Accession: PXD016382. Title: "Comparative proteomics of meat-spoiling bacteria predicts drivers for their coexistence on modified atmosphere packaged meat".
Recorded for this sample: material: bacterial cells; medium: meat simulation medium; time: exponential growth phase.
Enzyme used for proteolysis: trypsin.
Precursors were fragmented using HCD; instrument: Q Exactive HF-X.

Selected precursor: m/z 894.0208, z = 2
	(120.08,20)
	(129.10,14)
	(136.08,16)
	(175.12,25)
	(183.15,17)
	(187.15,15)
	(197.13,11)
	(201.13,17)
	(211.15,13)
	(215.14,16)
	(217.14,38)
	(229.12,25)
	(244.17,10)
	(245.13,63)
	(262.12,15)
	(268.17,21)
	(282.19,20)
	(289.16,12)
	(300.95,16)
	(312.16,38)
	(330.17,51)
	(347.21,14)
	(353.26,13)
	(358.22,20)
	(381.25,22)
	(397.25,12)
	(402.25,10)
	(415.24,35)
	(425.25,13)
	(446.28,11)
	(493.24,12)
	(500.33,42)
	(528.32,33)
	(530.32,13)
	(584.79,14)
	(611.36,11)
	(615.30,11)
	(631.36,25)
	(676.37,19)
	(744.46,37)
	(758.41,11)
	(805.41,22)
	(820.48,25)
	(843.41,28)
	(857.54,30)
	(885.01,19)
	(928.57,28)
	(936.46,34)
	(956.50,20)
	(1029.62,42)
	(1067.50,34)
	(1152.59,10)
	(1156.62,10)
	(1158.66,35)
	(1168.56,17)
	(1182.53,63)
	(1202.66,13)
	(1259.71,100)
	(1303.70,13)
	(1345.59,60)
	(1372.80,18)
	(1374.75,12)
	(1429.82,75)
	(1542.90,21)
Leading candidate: FPIGITETAILTQVQR, 0.99
Modifications: none; Chemical formula: C81H135N21O24; Precursor mass error: +15.8 ppm; Matched intensity: 54%; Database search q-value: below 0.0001
Peak assignments:
  120.08 Imm-F
  175.12 y1
  183.15 PI-CO internal
  187.15 IT-CO internal
  197.13 IT-H2O internal
  211.15 PI internal
  215.14 IT internal
  217.14 a2
  245.13 b2
  268.17 PIG internal
  358.22 b3
  381.25 PIGI internal
  402.25 y3
  415.24 b4
  500.33 a5
  528.32 b5
  530.32 y4
  611.36 b6-H2O
  631.36 y5
  758.41 b7
  820.48 y15 2+
  857.54 y7
  885.01 precursor-H2O 2+
  928.57 y8
  1029.62 y9
  1158.66 y10
  1259.71 y11
  1372.80 y12
  1429.82 y13
  1542.90 y14
Probable co-eluting peptide: IDTLYDMMETEVTAR/2 at m/z 894.42, with b2 229.12, b3 330.17, y3 347.21, y4 446.28, y6 676.37, y7 805.41, y8 936.46, y9 1067.50, y10 1182.53, y11 1345.59